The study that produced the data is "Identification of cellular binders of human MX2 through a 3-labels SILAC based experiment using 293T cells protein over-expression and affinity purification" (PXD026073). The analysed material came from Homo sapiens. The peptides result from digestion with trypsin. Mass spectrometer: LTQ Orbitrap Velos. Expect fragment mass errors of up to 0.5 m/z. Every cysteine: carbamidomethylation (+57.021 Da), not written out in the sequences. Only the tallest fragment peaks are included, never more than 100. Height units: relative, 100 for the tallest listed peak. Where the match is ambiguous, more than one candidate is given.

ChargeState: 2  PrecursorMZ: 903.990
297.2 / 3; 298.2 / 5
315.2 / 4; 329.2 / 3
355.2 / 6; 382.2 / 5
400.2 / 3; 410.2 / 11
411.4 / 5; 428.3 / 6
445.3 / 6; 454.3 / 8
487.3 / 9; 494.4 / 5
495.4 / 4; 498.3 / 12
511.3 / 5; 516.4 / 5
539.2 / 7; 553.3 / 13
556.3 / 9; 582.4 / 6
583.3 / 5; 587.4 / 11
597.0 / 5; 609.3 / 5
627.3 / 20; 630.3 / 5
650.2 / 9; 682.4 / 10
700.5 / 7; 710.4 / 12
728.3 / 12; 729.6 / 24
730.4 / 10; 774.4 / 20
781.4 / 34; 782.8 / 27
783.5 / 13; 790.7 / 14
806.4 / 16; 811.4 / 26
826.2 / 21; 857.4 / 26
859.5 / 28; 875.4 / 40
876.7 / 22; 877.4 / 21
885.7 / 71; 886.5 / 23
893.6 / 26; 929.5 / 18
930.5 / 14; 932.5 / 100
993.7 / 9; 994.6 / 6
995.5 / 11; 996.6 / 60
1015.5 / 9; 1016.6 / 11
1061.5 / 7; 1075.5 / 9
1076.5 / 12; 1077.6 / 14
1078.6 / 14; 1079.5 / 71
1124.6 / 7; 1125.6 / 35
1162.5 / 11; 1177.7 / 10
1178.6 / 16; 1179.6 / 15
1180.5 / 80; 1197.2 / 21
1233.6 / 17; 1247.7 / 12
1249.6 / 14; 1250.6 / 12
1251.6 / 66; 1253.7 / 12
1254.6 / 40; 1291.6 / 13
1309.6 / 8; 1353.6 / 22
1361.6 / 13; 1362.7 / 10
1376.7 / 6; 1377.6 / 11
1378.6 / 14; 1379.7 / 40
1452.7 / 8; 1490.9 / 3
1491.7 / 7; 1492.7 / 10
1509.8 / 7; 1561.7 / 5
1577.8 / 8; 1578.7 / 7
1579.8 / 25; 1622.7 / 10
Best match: VQSLQATFGTFESILR(+10)
Match confidence: good
Other contenders: none
Chemical formula: C75[13C]6H129N17[15N]4O25; Monoisotopic mass: 1805.9551 Da; Matched intensity: 45%; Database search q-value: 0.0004; Neutral mass: 1805.965 Da; Residues whose order the peaks leave open: V1-Q2, G9-T10, F11-E12, S13-I14
What each peak is: 297.2 b3-18; 315.2 b3; 400.2 a4; 410.2 b4-18; 428.3 b4; 498.3 y4; 539.2 b5-17; 556.3 b5; 627.3 y5 or b6; 700.5 a7; 710.4 b7-18; 728.3 b7; 774.4 y6; 781.4 y14-18^2; 790.7 y14^2; 857.4 b8-18 or y7-18; 875.4 y7 or b8; 932.5 y8; 1015.5 b10-18; 1061.5 y9-18; 1079.5 y9; 1162.5 b11-18 or y10-18; 1180.5 y10; 1233.6 y11-18; 1251.6 y11; 1291.6 b12-18; 1309.6 b12; 1361.6 y12-18; 1378.6 b13-18; 1379.7 y12; 1491.7 b14-18; 1492.7 y13 or b14-17; 1509.8 b14; 1561.7 y14-18; 1579.8 y14; 1622.7 b15